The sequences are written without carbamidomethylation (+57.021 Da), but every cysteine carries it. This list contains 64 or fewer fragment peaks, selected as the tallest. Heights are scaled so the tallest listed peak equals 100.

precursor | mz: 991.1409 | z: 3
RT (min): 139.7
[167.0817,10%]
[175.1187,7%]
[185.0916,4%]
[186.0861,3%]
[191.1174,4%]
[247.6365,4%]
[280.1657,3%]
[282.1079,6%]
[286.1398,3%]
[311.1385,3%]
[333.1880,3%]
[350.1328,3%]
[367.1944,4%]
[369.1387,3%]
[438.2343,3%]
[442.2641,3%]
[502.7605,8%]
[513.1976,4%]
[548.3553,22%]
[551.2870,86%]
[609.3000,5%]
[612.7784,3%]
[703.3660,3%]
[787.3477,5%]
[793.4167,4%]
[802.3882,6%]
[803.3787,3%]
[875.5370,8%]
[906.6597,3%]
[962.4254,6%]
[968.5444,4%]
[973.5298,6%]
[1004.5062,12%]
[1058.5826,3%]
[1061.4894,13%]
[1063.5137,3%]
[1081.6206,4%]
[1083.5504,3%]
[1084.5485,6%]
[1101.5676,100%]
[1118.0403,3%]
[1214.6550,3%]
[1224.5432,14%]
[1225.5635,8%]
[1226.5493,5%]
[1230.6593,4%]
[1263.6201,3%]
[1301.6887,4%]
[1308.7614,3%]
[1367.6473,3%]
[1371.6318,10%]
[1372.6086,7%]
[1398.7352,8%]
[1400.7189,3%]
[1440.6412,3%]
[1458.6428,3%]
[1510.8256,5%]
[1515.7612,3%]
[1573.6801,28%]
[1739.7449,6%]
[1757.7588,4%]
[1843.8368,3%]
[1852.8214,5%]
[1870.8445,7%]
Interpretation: AFEGIFHCVYFSDPSIPPNALFESAR (almost certain, 99%)
PTMs: only the fixed ones; Precursor error: -0.1 ppm; Explained intensity: 74%; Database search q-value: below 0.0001; Protein: Dihydropteroate synthase (folP, O67448); Taxon: Aquifex aeolicus; Order taken from the database: A1-H7, P18-N19, A20-L21, F22-E23, S24-A25
Ions assigned: PS-H2O internal (167.0817), y1 (175.1187), PS internal (185.0916), NA internal (186.0861), a2 (191.1174), YF internal (311.1385), y3 (333.1880), FSD internal (350.1328), y9^2 (502.7605), YFSD internal (513.1976), y10^2 (551.2870), y5 (609.3000), b10^2 (612.7784), b13^2 (787.3477), y7 (793.4167), b7 (802.3882), b8 (962.4254), y9 (1004.5062), b9 (1061.4894), y10-H2O (1083.5504), y10-NH3 (1084.5485), y10 (1101.5676), y11 (1214.6550), b10 (1224.5432), y12 (1301.6887), b11 (1371.6318), y13 (1398.7352), b12-H2O (1440.6412), b12 (1458.6428), b13 (1573.6801), b15-H2O (1739.7449), b15 (1757.7588), b16-H2O (1852.8214), b16 (1870.8445)

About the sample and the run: Sample organism: Aquifex aeolicus. Conditions of this sample: strain: VF5; material: cells; medium: SME mineral medium with H2/CO2 and thiosulfate; time: late exponential phase; extract: soluble fraction. Protease: trypsin. Instrument and fragmentation method: Q Exactive, HCD.